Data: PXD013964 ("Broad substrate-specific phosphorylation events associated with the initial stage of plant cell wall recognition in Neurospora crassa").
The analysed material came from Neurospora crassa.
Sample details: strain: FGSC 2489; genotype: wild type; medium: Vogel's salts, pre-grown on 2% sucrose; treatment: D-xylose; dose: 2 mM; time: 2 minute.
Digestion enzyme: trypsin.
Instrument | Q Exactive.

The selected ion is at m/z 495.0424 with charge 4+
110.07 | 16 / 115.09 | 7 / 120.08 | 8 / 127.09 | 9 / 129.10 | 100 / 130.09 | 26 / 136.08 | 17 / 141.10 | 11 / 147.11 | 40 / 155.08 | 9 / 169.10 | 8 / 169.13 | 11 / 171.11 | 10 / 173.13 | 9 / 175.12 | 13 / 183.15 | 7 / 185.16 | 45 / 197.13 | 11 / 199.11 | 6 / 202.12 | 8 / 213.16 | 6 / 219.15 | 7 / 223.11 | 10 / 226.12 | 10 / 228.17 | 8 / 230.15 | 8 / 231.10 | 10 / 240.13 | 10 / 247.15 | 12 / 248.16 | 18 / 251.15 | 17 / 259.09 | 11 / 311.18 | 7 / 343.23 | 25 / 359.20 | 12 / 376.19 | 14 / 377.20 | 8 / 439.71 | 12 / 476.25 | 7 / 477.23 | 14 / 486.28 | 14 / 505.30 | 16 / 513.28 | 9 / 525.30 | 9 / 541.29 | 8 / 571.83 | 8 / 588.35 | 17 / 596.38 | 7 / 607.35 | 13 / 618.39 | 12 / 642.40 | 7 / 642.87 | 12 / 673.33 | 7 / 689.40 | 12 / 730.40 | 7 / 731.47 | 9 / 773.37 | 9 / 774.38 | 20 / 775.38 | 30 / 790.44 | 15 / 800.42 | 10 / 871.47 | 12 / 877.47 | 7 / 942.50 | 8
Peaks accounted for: {"147.11": "y1", "343.23": "y3", "571.83": "y11^2", "607.35": "y12^2", "642.87": "y13^2", "228.17": "b2", "596.38": "b6", "129.10": "y1-H2O", "130.09": "y1-NH3"}
Best hit: VKIPTGPAATSRPVSTAPVK 90%
Explained intensity: 27%; Species: Neurospora crassa